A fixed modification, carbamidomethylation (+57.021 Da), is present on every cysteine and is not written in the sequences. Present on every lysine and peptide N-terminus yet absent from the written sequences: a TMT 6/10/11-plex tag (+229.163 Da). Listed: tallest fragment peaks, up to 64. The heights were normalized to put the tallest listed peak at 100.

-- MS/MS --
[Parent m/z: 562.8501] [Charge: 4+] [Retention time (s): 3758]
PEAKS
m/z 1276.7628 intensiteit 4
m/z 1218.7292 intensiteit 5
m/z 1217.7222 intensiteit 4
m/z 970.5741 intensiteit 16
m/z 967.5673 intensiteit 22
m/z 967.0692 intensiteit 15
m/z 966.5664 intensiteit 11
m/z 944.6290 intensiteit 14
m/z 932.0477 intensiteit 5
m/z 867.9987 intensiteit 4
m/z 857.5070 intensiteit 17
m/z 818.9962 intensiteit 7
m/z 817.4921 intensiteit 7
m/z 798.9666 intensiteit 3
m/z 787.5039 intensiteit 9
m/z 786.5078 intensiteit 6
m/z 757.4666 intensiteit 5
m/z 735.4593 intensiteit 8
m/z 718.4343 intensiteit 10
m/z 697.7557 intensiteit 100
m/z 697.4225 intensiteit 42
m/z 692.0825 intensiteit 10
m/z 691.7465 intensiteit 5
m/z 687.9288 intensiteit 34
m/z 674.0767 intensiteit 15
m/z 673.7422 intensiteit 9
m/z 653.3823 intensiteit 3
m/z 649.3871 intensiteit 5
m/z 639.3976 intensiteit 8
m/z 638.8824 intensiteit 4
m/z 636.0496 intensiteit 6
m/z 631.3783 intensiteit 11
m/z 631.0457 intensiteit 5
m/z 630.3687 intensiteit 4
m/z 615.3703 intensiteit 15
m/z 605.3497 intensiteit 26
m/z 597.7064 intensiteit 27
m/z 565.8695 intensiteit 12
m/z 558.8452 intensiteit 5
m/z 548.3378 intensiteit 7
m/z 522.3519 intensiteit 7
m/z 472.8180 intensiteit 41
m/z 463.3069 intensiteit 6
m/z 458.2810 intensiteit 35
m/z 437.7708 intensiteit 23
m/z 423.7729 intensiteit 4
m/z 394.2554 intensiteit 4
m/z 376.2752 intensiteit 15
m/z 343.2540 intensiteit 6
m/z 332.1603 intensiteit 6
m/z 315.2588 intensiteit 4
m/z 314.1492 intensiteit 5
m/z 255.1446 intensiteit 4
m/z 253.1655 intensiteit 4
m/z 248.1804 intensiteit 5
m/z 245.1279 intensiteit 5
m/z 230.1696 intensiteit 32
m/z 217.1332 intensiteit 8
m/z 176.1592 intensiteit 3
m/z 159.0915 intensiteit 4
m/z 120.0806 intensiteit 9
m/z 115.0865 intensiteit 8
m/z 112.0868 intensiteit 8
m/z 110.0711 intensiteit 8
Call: LDFLRPFSVPNKK 99%
Mods: only the fixed ones
Elemental formula: C98[13C]12H177N22[15N]3O24
Calculated mass: 2247.3712 Da
Explained intensity: 45%
Precursor neutral mass: 2247.371 Da
Order taken from the database: P10-K12
What each peak is:
m/z 376.2752: y1
m/z 944.6290: y4
m/z 472.8180: y4(2+)
m/z 522.3519: y5(2+)
m/z 565.8695: y6(2+)
m/z 639.3976: y7(2+)
m/z 687.9288: y8(2+)
m/z 597.7064: y11(3+)
m/z 636.0496: y12(3+)
m/z 343.2540: b1
m/z 458.2810: b2
m/z 605.3497: b3
m/z 718.4343: b4
m/z 437.7708: b5(2+)
m/z 757.4666: y9-17(2+)
m/z 857.5070: b5-17
m/z 315.2588: a1
m/z 314.1492: internal PFS-18
m/z 332.1603: internal PFS
m/z 112.0868: immonium R-17
m/z 120.0806: immonium F
m/z 230.1696: cleaved tag

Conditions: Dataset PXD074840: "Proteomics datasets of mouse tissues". In terms of species, the sample is from Mus musculus. Recorded for this sample: strain: C57BL/6N; sex: male and female mixed in TMT set. Protein cleavage by trypsin. Measured on Orbitrap Exploris 240 (HCD).